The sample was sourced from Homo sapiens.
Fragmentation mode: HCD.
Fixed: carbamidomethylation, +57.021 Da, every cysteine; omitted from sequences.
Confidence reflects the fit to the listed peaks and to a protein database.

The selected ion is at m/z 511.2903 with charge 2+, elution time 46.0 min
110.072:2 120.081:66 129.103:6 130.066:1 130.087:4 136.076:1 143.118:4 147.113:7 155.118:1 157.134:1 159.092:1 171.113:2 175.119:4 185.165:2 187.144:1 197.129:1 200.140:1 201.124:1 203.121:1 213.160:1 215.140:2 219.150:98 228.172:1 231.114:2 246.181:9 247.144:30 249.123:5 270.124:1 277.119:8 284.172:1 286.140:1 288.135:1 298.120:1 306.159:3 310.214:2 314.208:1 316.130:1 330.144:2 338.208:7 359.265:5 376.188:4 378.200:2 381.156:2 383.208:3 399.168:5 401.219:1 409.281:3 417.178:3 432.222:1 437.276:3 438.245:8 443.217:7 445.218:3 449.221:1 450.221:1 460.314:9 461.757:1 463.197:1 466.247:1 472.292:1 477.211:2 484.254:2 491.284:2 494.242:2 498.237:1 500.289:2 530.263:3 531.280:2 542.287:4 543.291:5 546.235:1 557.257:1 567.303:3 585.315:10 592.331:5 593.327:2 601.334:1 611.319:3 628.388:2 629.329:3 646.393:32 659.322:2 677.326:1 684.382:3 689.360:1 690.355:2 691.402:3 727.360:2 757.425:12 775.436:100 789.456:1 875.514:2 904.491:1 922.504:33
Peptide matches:
- VFEWTIVK (prob. 99%)
Mods: none
Molecular formula: C51H76N10O12
Theoretical neutral mass: 1020.5644 Da
Matched intensity: 77%
Backbone bonds with an ion: 7 of 7
From protein: Nuclear pore membrane glycoprotein 210 (NUP210, Q8TEM1)
Position in protein: 156-163
Precursor neutral mass: 1020.566 Da
Order not fixed by the main ion series: none
Fragment matches: 120.081 (Imm-F), 129.103 (y1-H2O+), 130.087 (y1-NH3+), 147.113 (y1+), 159.092 (Imm-W), 185.165 (internal IV-CO), 187.144 (internal TI-CO), 197.129 (internal TI-H2O), 213.160 (internal IV), 215.140 (internal TI), 219.150 (a2+), 228.172 (y2-H2O+), 246.181 (y2+), 247.144 (b2+), 249.123 (internal FE-CO), 270.124 (internal WT-H2O), 277.119 (internal FE), 288.135 (internal WT), 298.120 (internal EW-H2O), 314.208 (internal TIV), 316.130 (internal EW), 359.265 (y3+), 376.188 (b3+), 383.208 (internal WTI-H2O), 399.168 (internal EWT-H2O), 401.219 (internal WTI), 417.178 (internal EWT), 460.314 (y4+), 461.757 (y7++), 463.197 (internal FEW), 500.289 (internal WTIV), 530.263 (internal EWTI), 628.388 (y5-H2O+), 646.393 (y5+), 757.425 (y6-H2O+), 775.436 (y6+), 904.491 (y7-H2O+), 922.504 (y7+)